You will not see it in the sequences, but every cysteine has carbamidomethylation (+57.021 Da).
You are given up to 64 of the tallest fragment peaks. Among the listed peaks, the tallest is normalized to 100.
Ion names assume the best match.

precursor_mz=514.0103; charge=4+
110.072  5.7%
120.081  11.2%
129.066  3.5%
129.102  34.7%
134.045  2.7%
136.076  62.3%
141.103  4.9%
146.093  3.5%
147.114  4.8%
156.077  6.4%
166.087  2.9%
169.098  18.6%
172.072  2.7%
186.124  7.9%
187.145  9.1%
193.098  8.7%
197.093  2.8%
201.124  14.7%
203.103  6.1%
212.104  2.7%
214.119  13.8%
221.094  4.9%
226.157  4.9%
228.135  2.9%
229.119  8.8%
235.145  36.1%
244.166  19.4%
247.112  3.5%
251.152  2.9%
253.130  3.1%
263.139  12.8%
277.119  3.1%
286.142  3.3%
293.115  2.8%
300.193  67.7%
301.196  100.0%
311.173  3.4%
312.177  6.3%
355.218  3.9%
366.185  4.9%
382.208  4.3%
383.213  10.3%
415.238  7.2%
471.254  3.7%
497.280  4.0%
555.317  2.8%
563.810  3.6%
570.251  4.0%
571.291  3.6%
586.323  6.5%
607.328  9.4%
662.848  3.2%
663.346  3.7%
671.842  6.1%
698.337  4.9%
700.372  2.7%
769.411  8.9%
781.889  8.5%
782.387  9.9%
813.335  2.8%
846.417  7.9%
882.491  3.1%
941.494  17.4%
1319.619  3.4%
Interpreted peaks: y1-H2O (129.102), Imm-Y (136.076), y1 (147.114), y2-H2O (226.157), a2 (235.145), y2 (244.166), b2 (263.139), int(VEG) (286.142), y8²⁺ (471.254), y10²⁺ (563.810), y11²⁺ (607.328), y12-H2O²⁺ (662.848), y12-NH3²⁺ (663.346), y12²⁺ (671.842), int(PDDELK) (698.337), y14²⁺ (781.889), y14²⁺ M+1 (782.387), y15²⁺ (846.417), y8 (941.494)
Plausible peptides:
- VYVEGYESGKPDDELKPK (confidence 99%)
Monoisotopic mass: 2052.0052 Da; Error: +3.4 ppm; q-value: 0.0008; Protein: Tyrosine--tRNA ligase, cytoplasmic (yars1, Q6TGS6); Taxon: Danio rerio; Neutral mass: 2052.012 Da; Residues whose order the peaks leave open: V1-Y2, G5-Y6, G9-K10, P11-K16

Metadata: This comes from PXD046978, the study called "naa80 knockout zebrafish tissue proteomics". Organism: Danio rerio. Sample conditions: material: gut; genotype: wild type. Protein cleavage by trypsin. Instrument used: Orbitrap Exploris 480. Fragmentation used: HCD.